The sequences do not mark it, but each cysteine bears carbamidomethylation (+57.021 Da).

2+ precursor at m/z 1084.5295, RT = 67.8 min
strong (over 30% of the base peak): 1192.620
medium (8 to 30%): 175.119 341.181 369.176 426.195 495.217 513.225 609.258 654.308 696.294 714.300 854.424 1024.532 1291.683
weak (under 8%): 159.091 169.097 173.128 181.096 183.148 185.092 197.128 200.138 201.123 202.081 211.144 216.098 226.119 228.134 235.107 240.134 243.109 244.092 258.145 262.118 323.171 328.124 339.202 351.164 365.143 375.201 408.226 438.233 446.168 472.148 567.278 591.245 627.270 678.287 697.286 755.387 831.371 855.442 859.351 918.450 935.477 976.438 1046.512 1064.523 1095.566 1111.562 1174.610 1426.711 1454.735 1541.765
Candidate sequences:
* [Gln->pyro-Glu]-QGSIGSNSYVPAGLSLSEYQK (very high)
Chemical formula: C95H146N24O34
Monoisotopic mass: 2167.0433 Da
Bond coverage: 13 of 20
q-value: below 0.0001
Taxon: Phaeodactylum tricornutum
Neutral mass: 2167.044 Da
What each peak is:
  438.233 y3
  567.278 y4
  654.308 y5
  854.424 y7
  1024.532 y9
  1095.566 y10
  1192.620 y11
  1291.683 y12
  1454.735 y13
  1541.765 y14
  369.176 b4
  426.195 b5
  513.225 b6
  627.270 b7
  714.300 b8
  976.438 b10
  258.145 y2-NH3
  1174.610 y11-H2O
  351.164 b4-H2O
  495.217 b6-H2O
  609.258 b7-H2O
  696.294 b8-H2O
  697.286 b8-NH3
  859.351 b9-H2O
  341.181 a4
  169.097 int. PA
  173.128 int. SI-CO
  197.128 int. VP
  201.123 int. SI
  202.081 int. SN
  226.119 int. PAG
  339.202 int. PAGL
  365.143 int. NSY

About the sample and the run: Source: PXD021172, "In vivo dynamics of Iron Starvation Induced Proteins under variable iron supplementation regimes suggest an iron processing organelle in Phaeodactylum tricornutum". Sample origin: Phaeodactylum tricornutum. Recorded for this sample: material: cells. The digesting enzyme was trypsin. The measurements were made on Q Exactive Plus.